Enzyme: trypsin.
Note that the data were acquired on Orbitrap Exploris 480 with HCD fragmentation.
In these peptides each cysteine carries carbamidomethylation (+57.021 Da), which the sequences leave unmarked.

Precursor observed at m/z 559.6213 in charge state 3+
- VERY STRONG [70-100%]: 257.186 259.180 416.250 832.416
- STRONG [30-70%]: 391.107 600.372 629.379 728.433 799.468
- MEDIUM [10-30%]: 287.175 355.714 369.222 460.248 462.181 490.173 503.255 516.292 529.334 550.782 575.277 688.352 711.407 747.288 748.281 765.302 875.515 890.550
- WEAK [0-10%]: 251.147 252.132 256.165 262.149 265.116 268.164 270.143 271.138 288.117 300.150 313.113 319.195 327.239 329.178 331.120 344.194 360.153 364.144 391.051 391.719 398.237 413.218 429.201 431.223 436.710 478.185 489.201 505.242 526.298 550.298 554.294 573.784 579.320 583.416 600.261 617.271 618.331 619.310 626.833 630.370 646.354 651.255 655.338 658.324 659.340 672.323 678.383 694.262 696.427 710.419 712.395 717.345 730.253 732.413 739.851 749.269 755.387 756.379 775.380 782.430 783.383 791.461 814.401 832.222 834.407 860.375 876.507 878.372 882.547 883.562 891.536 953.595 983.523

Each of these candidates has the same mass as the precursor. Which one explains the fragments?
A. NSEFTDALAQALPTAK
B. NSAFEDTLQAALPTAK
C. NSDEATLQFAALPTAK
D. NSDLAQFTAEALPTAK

Answer: A
Ion types: b and y; matched: 11 for A, 7 for B, 4 for C and 4 for D.

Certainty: 99%
Ions assigned:
ion	m/z
internal PTA-H2O	252.132
y(5)-H2O 2+	256.165
internal PTA	270.143
internal AQA	271.138
internal TDA	288.117
b(3)-H2O	313.113
y(3)	319.195
b(3)	331.120
y(7)-H2O 2+	355.714
y(8)-NH3 2+	391.719
y(4)-H2O	398.237
y(4)	416.250
b(4)	478.185
y(5)	529.334
y(6)	600.372
b(6)	694.262
y(7)-H2O	710.419
y(7)-NH3	711.407
y(7)	728.433
b(7)-H2O	747.288
b(7)-NH3	748.281
b(7)	765.302
y(8)-NH3	782.430
y(8)	799.468
b(8)-H2O	860.375
b(8)	878.372